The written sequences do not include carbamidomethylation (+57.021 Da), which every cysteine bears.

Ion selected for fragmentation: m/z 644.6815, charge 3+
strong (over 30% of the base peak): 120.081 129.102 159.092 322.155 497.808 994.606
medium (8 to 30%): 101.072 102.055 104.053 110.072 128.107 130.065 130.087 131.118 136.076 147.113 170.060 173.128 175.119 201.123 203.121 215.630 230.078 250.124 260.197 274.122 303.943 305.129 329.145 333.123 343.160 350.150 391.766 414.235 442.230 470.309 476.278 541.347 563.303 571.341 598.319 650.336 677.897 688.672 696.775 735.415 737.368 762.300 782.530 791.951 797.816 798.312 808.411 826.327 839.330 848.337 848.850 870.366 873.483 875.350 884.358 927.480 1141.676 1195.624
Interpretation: WYLDNVFPDLKAPVVR
Est. probability: 0.90
Formula: C93H138N22O23 | Precursor mass error: -4.1 ppm | Cleavages seen: 10 of 15 | From protein: Polypeptide N-acetylgalactosaminyltransferase 5 (Galnt5, Q8C102) | Protein positions: 784-799 | Taxon: Mus musculus | Observed mass: 1931.023 Da | Residues the ladder does not order: N5-V6, P8-D9, L10-K11, P13-V15
Peak annotations: 120.081 Imm-F | 136.076 Imm-Y | 159.092 Imm-W | 175.119 y1 | 230.078 internal DN | 322.155 a2 | 329.145 internal DNV | 343.160 internal LDN | 350.150 b2 | 391.766 y7(2+) | 442.230 internal LDNV | 470.309 y4 | 497.808 y9(2+) | 541.347 y5 | 571.341 y10(2+) | 677.897 y12(2+) | 735.415 y13(2+) | 782.530 y7 | 791.951 y14(2+) | 873.483 y15(2+) | 994.606 y9 | 1141.676 y10

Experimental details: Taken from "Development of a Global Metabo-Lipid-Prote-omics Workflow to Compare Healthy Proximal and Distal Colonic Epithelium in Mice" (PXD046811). Sample origin: Mus musculus. Conditions of this sample: genotype: wild type; health: healthy. Digestion was done with trypsin. Spectra were acquired by HCD fragmentation; the instrument was Q Exactive HF-X.